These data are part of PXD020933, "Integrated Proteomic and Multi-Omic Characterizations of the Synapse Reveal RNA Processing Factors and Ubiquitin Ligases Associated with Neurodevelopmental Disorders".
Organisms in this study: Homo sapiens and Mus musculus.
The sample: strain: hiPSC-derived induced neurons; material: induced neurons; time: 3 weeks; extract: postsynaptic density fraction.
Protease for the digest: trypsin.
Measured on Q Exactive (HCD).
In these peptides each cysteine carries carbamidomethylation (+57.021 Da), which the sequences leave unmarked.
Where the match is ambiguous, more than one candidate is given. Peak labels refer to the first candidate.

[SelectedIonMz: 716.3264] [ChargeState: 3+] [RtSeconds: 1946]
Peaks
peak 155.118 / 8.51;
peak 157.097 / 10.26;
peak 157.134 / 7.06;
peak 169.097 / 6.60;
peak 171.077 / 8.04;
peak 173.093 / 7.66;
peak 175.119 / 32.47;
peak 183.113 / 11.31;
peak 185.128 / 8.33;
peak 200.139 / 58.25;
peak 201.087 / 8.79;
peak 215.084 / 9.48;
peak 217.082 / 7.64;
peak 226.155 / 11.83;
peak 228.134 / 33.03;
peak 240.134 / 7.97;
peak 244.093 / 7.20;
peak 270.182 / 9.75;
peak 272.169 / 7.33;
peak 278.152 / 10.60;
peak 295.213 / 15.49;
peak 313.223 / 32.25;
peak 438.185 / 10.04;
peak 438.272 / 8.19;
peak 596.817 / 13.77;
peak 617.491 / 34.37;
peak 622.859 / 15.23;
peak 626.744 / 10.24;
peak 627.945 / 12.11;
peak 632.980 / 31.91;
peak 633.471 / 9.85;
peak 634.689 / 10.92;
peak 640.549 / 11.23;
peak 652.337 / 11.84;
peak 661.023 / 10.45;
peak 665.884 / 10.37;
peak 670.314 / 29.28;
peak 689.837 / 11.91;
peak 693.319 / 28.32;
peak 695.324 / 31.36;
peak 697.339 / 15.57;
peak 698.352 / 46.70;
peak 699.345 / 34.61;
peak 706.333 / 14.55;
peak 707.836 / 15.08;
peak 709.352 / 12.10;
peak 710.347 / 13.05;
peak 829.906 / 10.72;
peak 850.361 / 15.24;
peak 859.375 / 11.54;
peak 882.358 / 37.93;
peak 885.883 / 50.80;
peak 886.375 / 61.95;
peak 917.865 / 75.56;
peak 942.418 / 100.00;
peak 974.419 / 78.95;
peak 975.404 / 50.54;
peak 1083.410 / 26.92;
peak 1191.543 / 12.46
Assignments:
* 183.113 = b2-NH3
* 200.139 = b2
* 278.152 = y2
* 295.213 = b3-H2O
* 313.223 = b3
* 438.185 = y3
* 882.358 = y14++
* 917.865 = y15++
* 942.418 = y16-CH4SO++
* 974.419 = y16++
Proposed sequence: AKLAEQAERYDDM[Oxidation]ATCMK [fairly high]
Modified residues: oxidation on M13